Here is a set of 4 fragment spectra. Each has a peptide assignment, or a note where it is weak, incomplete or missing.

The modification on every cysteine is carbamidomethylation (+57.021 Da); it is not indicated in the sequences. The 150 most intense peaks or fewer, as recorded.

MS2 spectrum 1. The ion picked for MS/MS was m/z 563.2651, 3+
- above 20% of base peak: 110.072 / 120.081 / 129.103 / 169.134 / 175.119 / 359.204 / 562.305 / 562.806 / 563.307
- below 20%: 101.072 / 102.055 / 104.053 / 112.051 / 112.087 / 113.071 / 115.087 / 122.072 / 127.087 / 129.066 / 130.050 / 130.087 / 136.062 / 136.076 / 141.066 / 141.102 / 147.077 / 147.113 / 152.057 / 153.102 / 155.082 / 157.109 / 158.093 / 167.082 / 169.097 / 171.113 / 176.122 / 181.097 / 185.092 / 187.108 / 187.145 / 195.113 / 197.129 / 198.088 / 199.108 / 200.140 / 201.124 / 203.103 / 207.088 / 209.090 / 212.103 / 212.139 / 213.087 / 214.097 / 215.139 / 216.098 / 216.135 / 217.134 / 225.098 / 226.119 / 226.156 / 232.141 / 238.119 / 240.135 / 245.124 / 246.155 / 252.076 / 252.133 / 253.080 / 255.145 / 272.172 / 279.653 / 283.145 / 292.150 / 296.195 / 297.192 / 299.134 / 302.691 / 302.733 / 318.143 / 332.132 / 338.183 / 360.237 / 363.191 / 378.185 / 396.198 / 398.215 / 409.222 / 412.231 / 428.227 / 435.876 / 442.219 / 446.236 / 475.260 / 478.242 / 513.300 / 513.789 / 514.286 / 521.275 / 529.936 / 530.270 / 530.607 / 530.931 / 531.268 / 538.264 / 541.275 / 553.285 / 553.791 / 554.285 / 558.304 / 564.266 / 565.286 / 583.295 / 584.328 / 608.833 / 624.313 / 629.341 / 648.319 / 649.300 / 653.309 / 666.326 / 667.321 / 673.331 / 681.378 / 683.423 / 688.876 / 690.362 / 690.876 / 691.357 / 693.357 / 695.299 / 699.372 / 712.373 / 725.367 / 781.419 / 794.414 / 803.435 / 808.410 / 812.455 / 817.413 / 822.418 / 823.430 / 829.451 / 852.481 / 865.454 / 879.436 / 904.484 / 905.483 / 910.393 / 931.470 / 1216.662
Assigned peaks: 175.119 y1, 136.076 imm(Y), 412.231 b4-H3PO4, 112.087 imm(R-NH3), 158.093 y1-NH3, 101.072 imm(Q), 666.326 y5, 624.313 b6-H3PO4, 102.055 imm(E), 794.414 y6, 157.109 y1-H2O, 865.454 y7, 725.367 b7-H3PO4, 538.264 y4, 176.122 y1 13C, 255.145 b5-H3PO4++, 649.300 y5-NH3, 541.275 y9++, 648.319 y5-H2O, 409.222 y3, 338.183 y2
First choice: RTAT[Phospho]PDTAKQEAYR
Confidence: moderate
Not ruled out: RT[Phospho]ATPDTAKQEAYR (very weak)
The fragments leave the site open.
Protein match: Developmental and secondary metabolism regulator ve-1 (ve-1, Q1K5S5) | Residues: 261-274

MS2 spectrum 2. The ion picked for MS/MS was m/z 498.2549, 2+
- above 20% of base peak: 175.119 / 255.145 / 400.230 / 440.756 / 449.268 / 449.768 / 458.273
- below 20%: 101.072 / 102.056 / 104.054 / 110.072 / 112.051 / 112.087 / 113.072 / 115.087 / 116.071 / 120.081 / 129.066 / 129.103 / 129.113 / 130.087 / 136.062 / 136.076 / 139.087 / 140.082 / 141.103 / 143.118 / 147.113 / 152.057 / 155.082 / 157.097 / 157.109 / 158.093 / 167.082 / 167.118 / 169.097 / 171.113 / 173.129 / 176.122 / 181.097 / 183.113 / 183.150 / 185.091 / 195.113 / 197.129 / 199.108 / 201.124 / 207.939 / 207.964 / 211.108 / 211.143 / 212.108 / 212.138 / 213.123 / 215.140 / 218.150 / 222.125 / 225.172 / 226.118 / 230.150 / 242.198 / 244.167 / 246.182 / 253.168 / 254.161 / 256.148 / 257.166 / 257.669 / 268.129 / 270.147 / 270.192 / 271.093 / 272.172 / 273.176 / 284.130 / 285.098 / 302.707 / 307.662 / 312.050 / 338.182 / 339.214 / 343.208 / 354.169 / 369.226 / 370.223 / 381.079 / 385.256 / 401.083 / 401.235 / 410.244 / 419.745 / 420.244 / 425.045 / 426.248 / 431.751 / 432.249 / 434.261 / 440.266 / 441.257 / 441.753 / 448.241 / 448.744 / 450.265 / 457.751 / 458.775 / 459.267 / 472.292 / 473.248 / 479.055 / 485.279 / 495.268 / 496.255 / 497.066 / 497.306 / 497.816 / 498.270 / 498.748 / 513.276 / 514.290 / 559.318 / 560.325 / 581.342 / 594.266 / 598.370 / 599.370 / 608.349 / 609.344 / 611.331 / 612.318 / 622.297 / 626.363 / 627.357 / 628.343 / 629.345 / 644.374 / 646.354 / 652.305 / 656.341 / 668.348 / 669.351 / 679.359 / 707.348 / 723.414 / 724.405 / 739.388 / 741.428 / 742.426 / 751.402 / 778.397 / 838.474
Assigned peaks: 449.268 p-H3PO4++, 449.768 p-H3PO4++ 13C, 175.119 y1, 255.145 y2-NH3, 112.087 imm(R-NH3), 272.172 y2, 626.363 b6-H3PO4, 158.093 y1-NH3, 157.109 y1-H2O, 628.343 y6-H3PO4, 741.428 y7-H3PO4, 559.318 y5, 339.214 b3-H3PO4, 254.161 y2-H2O, 513.276 b5-H3PO4, 176.122 y1 13C, 270.192 b2, 242.198 a2, 723.414 b7-H3PO4, 629.345 y6-H3PO4 13C, 256.148 y2-NH3 13C, 426.248 b4-H3PO4, 129.113 a1, 742.426 y7-H3PO4 13C, 560.325 y5 13C, 273.176 y2 13C, 385.256 y3, 472.292 y4, 253.168 b2-NH3
First choice: RIS[Phospho]SSLPR
Confidence: strong
Formula: C38H71N14O15P | Calculated monoisotopic mass: 994.4961 Da | Explained intensity: 41% | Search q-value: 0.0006 | Protein match: Alpha-1,6-mannosyltransferase subunit (NCU03055, Q7SCI8) | Residues: 74-81

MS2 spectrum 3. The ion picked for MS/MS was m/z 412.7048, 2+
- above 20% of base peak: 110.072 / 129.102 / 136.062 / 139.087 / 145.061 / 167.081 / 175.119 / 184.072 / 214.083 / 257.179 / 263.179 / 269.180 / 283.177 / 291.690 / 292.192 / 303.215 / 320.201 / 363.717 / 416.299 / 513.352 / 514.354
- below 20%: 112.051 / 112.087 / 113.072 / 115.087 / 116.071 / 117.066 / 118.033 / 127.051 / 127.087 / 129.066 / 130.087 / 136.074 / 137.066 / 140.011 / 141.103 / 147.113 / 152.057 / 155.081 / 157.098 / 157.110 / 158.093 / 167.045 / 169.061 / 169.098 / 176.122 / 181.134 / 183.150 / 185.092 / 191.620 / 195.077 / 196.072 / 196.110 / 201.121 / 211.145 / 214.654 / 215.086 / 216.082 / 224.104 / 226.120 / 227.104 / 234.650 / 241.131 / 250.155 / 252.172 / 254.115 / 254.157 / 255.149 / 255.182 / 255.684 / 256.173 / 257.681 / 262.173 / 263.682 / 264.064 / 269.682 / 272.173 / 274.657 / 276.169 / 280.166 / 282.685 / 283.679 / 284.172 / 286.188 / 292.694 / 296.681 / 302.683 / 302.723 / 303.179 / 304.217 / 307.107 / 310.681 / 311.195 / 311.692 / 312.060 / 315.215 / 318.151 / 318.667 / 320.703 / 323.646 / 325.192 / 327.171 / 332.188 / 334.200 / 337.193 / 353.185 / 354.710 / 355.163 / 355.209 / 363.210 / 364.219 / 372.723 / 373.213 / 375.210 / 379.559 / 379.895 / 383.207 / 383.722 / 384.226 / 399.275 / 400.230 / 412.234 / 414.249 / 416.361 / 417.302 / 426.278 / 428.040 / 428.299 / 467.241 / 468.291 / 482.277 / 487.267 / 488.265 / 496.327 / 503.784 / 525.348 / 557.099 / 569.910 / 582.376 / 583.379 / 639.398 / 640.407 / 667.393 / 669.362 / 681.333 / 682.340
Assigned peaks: 175.119 y1, 513.352 y4, 291.690 y5-H3PO4++, 214.083 b3-H3PO4, 257.179 y4++, 303.215 y2, 363.717 p-H3PO4++, 416.299 y3, 320.201 y6-H3PO4++, 292.192 y5-H3PO4++ 13C, 145.061 b2, 514.354 y4 13C, 112.087 imm(R-NH3), 257.681 y4++ 13C, 364.219 p-H3PO4++ 13C, 117.066 a2, 582.376 y5-H3PO4, 157.110 y1-H2O, 639.398 y6-H3PO4, 320.703 y6-H3PO4++ 13C, 183.150 int(PL-CO), 312.060 b3, 496.327 y4-NH3, 417.302 y3 13C, 158.093 y1-NH3, 286.188 y2-NH3, 215.086 b3-H3PO4 13C, 211.145 int(PL), 640.407 y6-H3PO4 13C, 176.122 y1 13C, 127.051 b2-H2O, 304.217 y2 13C, 292.694 y5-H3PO4++ 13C2, 583.379 y5-H3PO4 13C, 399.275 y3-NH3
First choice: SGS[Phospho]PLKR
Confidence: very strong
Formula: C31H58N11O13P | Calculated monoisotopic mass: 823.3953 Da | Explained intensity: 49% | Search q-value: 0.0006 | Protein match: ubiquitinyl hydrolase 1 (NCU00480, Q7RWU7) | Residues: 11-17

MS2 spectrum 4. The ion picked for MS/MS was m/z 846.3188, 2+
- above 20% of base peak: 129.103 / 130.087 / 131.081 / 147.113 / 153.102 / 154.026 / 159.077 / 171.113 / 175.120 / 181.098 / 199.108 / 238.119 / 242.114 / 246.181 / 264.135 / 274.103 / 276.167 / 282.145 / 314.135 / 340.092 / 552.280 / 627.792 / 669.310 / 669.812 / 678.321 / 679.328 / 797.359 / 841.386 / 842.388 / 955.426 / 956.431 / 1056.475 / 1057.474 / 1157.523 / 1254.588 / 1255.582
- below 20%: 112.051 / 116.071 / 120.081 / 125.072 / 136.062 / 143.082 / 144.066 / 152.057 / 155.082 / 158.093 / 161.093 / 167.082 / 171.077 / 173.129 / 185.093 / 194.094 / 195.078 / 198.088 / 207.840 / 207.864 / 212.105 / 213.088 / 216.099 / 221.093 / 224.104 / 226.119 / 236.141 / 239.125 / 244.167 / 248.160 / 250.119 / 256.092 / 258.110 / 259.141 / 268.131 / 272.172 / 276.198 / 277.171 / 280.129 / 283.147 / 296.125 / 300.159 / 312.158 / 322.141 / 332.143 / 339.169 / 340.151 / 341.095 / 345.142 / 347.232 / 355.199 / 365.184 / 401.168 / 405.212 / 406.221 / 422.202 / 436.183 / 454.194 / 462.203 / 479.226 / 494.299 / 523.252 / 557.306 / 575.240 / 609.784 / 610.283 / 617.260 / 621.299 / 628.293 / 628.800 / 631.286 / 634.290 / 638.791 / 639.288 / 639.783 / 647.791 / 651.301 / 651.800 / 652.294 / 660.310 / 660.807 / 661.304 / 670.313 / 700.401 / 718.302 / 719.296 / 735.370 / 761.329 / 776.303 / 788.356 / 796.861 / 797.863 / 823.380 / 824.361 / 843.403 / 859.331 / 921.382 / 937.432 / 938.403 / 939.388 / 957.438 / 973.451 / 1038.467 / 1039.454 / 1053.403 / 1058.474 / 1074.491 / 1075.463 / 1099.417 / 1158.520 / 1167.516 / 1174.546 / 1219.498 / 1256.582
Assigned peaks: 678.321 y6-H3PO4, 276.167 y2, 1056.475 y9-H3PO4, 841.386 y7-H3PO4, 955.426 y8-H3PO4, 242.114 b3-H3PO4, 282.145 int(PTT-H2O), 159.077 b2, 340.092 b3, 679.328 y6-H3PO4 13C, 1254.588 y11-H3PO4, 1057.474 y9-H3PO4 13C, 175.120 y1, 956.431 y8-H3PO4 13C, 1255.582 y11-H3PO4 13C, 842.388 y7-H3PO4 13C, 1157.523 y10-H3PO4, 552.280 y4, 131.081 a2, 627.792 y11-H3PO4++, 405.212 y3, 1158.520 y10-H3PO4 13C, 621.299 y5-H3PO4, 120.081 imm(F), 436.183 int(TNYG), 259.141 y2-NH3, 1058.474 y9-H3PO4 13C2, 277.171 y2 13C, 957.438 y8-H3PO4 13C2, 628.293 y11-H3PO4++ 13C, 718.302 y12-H3PO4++, 158.093 y1-NH3, 283.147 int(PTT-H2O) 13C, 339.169 b4-H3PO4, 1256.582 y11-H3PO4 13C2, 341.095 b3 13C, 776.303 y6, 300.159 int(PTT), 628.800 y11-H3PO4++ 13C2, 1053.403 y8, 634.290 int(PTTNYG)
First choice: SAT[Phospho]PTTNYGS[Phospho]FETR
Confidence: very strong
Formula: C65H100N18O31P2 | Calculated monoisotopic mass: 1690.6277 Da | Explained intensity: 44% | Protein match: Transmembrane domain transporter (NCU03783, Q1K7A0) | Residues: 137-150

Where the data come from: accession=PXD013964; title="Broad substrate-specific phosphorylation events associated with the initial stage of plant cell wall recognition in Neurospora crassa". The specimen is from Neurospora crassa. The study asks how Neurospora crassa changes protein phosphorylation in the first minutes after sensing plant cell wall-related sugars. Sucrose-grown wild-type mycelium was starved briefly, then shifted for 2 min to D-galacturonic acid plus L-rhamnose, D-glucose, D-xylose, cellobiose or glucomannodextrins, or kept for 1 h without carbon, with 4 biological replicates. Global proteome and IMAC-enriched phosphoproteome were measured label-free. Proteins were cut into peptides with trypsin. MS instrument: Q Exactive.